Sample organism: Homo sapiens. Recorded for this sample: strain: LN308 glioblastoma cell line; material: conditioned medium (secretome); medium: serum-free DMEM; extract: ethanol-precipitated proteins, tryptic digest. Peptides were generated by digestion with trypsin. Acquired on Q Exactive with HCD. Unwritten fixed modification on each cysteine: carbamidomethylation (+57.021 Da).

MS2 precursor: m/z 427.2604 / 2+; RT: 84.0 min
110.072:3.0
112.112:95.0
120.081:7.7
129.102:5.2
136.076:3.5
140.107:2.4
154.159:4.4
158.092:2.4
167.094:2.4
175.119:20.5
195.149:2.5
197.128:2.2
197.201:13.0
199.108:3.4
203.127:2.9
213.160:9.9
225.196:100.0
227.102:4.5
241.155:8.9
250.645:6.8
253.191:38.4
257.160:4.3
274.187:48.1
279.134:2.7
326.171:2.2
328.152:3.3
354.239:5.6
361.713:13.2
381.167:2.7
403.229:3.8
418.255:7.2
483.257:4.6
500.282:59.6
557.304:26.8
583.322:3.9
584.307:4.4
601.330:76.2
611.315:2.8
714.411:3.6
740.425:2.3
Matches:
  [+26.0157]-ILTPEVR - strong, 85%
Mods: an acetaldehyde adduct on the N-terminus
Calculated monoisotopic mass: 852.5069 Da
Precursor mass error: -0.8 ppm
Bonds covered: 6 of 6
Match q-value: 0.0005
Taxon: Homo sapiens
Neutral mass: 852.506 Da
Order not shown by the fragments: none
Annotated peaks:
110.072:3.0 ?
112.112:95.0 a1
120.081:7.7 ?
129.102:5.2 ?
136.076:3.5 ?
140.107:2.4 b1
154.159:4.4 ?
158.092:2.4 y1-NH3
167.094:2.4 ?
175.119:20.5 y1
195.149:2.5 ?
197.128:2.2 ?
197.201:13.0 ?
199.108:3.4 int(TP)
203.127:2.9 ?
213.160:9.9 ?
225.196:100.0 a2
227.102:4.5 int(PE)
241.155:8.9 ?
250.645:6.8 y4++
253.191:38.4 b2
257.160:4.3 y2-NH3
274.187:48.1 y2
279.134:2.7 ?
326.171:2.2 int(PEV)
328.152:3.3 int(TPE)
354.239:5.6 b3
361.713:13.2 ?
381.167:2.7 ?
403.229:3.8 y3
418.255:7.2 p-H2O++
483.257:4.6 y4-NH3
500.282:59.6 y4
557.304:26.8 ?
583.322:3.9 y5-H2O
584.307:4.4 y5-NH3
601.330:76.2 y5
611.315:2.8 ?
714.411:3.6 y6
740.425:2.3 ?